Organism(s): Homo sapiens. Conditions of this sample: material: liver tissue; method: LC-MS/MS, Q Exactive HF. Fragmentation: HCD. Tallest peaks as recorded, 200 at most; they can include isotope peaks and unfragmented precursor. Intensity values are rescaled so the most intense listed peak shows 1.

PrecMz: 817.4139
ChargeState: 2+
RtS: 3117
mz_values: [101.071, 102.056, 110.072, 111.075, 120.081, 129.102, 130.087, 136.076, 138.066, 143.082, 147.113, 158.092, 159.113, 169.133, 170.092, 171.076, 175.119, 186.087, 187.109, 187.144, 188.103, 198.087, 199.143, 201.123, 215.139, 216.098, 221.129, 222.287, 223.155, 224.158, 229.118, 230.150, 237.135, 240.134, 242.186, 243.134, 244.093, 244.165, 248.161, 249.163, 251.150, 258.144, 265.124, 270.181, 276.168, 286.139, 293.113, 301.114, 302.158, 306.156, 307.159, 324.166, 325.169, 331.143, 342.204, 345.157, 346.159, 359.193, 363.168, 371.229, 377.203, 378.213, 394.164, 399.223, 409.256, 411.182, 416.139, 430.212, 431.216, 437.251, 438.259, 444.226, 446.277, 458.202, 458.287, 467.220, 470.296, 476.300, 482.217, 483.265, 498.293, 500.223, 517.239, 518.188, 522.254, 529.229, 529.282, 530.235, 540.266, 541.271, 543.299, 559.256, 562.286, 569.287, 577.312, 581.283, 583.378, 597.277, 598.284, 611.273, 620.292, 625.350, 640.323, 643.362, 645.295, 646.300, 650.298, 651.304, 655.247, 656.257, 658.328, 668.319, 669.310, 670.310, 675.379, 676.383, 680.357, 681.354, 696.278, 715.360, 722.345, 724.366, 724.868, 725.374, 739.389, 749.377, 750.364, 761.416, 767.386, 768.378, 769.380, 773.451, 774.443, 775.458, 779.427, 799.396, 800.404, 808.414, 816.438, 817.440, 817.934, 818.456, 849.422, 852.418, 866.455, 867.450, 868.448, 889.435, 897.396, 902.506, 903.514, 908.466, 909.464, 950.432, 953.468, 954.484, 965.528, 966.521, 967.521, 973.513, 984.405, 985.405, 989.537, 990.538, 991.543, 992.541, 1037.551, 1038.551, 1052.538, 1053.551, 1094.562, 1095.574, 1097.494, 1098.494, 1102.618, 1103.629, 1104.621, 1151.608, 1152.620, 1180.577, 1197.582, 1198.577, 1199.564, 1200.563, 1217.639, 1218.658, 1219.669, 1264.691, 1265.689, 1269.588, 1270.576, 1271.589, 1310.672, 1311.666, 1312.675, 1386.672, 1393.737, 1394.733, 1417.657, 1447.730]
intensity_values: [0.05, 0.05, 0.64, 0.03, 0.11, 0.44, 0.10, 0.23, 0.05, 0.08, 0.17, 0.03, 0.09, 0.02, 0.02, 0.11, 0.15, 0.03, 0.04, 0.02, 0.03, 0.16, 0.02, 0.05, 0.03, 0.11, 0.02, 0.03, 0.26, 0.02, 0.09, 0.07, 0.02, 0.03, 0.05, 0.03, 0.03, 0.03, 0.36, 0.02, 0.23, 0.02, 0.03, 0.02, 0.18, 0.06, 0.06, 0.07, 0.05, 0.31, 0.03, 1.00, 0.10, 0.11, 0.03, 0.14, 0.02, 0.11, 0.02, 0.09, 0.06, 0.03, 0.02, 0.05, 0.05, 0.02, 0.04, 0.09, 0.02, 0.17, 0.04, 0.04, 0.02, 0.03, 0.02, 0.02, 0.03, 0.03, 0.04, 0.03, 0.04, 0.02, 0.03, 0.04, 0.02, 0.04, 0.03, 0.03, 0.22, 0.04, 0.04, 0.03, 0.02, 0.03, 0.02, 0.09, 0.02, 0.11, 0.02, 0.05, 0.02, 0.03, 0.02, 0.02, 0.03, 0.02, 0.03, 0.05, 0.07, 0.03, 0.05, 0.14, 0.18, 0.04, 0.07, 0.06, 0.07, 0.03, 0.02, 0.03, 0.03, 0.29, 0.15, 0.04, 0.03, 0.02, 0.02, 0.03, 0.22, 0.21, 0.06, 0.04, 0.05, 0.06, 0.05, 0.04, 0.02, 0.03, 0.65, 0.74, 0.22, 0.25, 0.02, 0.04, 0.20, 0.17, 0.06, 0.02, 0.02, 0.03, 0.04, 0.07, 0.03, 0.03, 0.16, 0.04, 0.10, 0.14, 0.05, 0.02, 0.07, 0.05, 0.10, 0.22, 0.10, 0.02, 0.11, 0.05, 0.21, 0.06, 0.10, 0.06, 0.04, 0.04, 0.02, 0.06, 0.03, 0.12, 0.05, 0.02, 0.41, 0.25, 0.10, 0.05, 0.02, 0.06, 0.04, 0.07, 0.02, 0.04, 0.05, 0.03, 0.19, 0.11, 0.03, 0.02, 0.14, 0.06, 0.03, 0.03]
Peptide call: SVHIC[Carbamidomethyl]AVVVEYETK
Probability correct: 99%
Mods: carbamidomethylation on C5
Elemental formula: C72H116N18O23S
Precursor mass error: -3.0 ppm
Explained intensity: 54%
Cleavages seen: 12 of 13
Protein match: NADPH--cytochrome P450 reductase (POR, P16435)
Protein positions: 468-481
Organism: Homo sapiens
Order not fixed by the main ion series: S1-V2
Assigned peaks:
- b3, 324.17
- imm. H, 110.07
- y1-H2O, 129.10
- y10, 1197.58
- y2, 248.16
- b3-H2O, 306.16
- y12++, 724.37
- internal HI-CO, 223.16
- y10 isotope, 1198.58
- imm. Y, 136.08
- internal HI, 251.15
- b7, 767.39
- y4, 540.27
- y6, 768.38
- b8, 866.46
- y11, 1310.67
- y5, 669.31
- b4, 437.25
- b8 isotope, 867.45
- y1, 147.11
- y12++ isotope, 724.87
- internal IC[Carbamidomethyl]A, 345.16
- b6, 668.32
- y8, 966.52
- y3-H2O, 359.19
- y9, 1037.55
- internal C[Carbamidomethyl]AV, 331.14
- b5, 597.28
- y11 isotope, 1311.67
- b10, 1094.56
- b3 isotope, 325.17
- b9, 965.53
- y1-NH3, 130.09
- internal C[Carbamidomethyl]AVV, 430.21
- a2, 159.11
- y2-H2O, 230.15
- y3, 377.20
- b10 isotope, 1095.57
- internal EY, 293.11
- y6 isotope, 769.38
- b8 2nd isotope, 868.45
- y9 isotope, 1038.55
- a4, 409.26
- y5-H2O, 651.30
- imm. E, 102.06
- y8 isotope, 967.52
- y12++ 2nd isotope, 725.37
- internal HIC[Carbamidomethyl]A, 482.22
- y5 isotope, 670.31
- y4 isotope, 541.27
- internal IC[Carbamidomethyl]AV, 444.23
- b2, 187.11
- b3-H2O isotope, 307.16
- y12-H2O++, 715.36
- a7, 739.39
- y11 2nd isotope, 1312.68
- y12, 1447.73
- precursor-H2O++, 808.41
- imm. H isotope, 111.08
- b9++, 483.27
- a5, 569.29
- b5 isotope, 598.28
- internal IC[Carbamidomethyl]A isotope, 346.16
- y4-H2O, 522.25
- y6-H2O, 750.36
- a6, 640.32
- b12, 1386.67
- y2 isotope, 249.16
- internal HI-CO isotope, 224.16
- internal AVV, 270.18
- b7-H2O, 749.38
- internal C[Carbamidomethyl]AVV isotope, 431.22
- internal VV, 199.14
- internal YET, 394.16
- internal VH, 237.14
- internal HIC[Carbamidomethyl], 411.18
Likely interfering peptide: IDGQDISQVTQASLR, 2+, precursor 815.93. Ions: y1 175.12, b2 229.12, b3 286.14, b5 529.23, y6 675.38, y7 774.44, y8 902.51, y9 989.54, y10 1102.62